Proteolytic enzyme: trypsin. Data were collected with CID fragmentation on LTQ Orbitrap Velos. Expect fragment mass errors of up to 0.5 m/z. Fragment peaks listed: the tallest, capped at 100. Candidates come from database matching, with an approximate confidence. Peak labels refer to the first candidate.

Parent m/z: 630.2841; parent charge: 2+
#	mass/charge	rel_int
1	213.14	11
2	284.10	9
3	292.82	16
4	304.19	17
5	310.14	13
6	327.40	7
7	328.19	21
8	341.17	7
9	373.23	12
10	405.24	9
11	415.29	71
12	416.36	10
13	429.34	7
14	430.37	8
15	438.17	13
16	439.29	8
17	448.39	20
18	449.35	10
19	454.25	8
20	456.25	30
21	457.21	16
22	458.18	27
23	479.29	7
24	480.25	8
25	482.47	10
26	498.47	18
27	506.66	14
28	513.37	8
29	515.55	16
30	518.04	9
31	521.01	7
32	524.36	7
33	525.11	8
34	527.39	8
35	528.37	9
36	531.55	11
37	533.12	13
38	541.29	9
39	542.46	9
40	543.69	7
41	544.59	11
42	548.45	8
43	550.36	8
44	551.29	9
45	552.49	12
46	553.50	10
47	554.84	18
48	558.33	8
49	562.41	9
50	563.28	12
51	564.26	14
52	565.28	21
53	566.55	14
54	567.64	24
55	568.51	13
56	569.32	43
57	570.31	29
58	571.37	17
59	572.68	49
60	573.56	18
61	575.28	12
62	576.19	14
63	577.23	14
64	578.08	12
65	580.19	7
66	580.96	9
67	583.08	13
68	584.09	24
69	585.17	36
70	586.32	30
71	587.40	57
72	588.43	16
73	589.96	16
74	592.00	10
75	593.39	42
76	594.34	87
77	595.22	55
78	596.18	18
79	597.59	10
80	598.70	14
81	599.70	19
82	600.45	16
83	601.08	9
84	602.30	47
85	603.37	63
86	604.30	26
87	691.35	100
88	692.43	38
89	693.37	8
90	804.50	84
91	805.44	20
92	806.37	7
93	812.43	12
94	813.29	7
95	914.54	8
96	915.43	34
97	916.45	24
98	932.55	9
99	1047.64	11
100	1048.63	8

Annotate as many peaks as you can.
448.39 = y4, 691.35 = y5 +Y(+79.97), 804.50 = y6 +L, 932.55 = y7 +Q, 1047.64 = y8 +D, 524.36 = y8++, 213.14 = b2 +DP, 328.19 = b3 +D, 456.25 = b4 +Q, 569.32 = b5 +L, 812.43 = b6 +Y(+79.97), 430.37 = y4-H2O, 914.54 = y7-H2O, 310.14 = b3-H2O, 438.17 = b4-H2O, 551.29 = b5-H2O, 692.43 = y5 isotope, 805.44 = y6 isotope, 813.29 = b6 isotope, 1048.63 = y8 isotope

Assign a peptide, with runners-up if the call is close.
DPDQLY(+79.97)STLK
Probability correct: 0.95

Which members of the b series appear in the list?
b2, b3, b4, b5 and b6.

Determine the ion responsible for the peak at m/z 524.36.
m/z: 524.36 | Ion: y8++ | Description: the last 8 residues (DQLYSTLK), charge 2+